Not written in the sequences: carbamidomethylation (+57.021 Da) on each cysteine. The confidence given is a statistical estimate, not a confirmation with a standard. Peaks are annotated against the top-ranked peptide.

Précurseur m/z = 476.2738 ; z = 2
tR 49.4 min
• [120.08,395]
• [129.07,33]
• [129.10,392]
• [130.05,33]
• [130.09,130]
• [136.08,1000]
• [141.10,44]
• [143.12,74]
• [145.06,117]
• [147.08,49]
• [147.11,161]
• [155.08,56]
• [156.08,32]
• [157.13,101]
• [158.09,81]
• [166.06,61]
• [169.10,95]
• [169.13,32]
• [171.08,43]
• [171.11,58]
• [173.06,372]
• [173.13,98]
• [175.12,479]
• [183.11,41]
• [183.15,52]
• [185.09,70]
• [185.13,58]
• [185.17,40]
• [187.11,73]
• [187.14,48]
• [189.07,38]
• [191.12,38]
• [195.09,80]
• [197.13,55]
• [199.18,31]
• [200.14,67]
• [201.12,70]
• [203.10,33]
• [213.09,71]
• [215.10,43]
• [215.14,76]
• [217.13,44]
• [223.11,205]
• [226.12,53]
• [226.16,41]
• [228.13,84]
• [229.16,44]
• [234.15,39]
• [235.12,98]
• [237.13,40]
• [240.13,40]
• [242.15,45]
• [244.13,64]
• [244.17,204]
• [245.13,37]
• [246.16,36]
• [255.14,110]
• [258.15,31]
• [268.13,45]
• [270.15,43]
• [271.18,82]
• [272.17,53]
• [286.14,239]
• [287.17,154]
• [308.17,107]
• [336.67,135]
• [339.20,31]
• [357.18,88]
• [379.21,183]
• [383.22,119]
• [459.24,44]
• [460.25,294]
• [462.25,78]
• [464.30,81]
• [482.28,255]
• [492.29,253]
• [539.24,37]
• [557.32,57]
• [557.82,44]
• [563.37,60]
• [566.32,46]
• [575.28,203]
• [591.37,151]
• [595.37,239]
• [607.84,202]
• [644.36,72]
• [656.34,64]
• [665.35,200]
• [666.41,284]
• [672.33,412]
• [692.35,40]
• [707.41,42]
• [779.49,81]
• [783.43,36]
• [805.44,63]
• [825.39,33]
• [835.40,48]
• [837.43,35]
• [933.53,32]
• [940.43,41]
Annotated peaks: 175.12 (y1), 246.16 (y2), 383.22 (y3), 482.28 (y4), 595.37 (y5), 666.41 (y6), 779.49 (y7), 173.06 (b1), 286.14 (b2), 357.18 (b3), 158.09 (y1-NH3), 268.13 (b2-H2O), 145.06 (a1), 258.15 (a2), 308.17 (internal-VHA)
First choice: (carb)-ELAIVHAR (good, 85%)
Modified residues: carbamylation on the N-terminus
Elemental formula: C41H70N14O12
Calculated mass: 950.5298 Da
Intensity explained: 24%
Bond coverage: 7 of 7
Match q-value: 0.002
Precursor neutral mass: 950.533 Da
Order taken from the database: none

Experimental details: Species: Sporothrix sp. For digestion, trypsin was used. The spectra come from Orbitrap Exploris 480, and fragmentation was by HCD.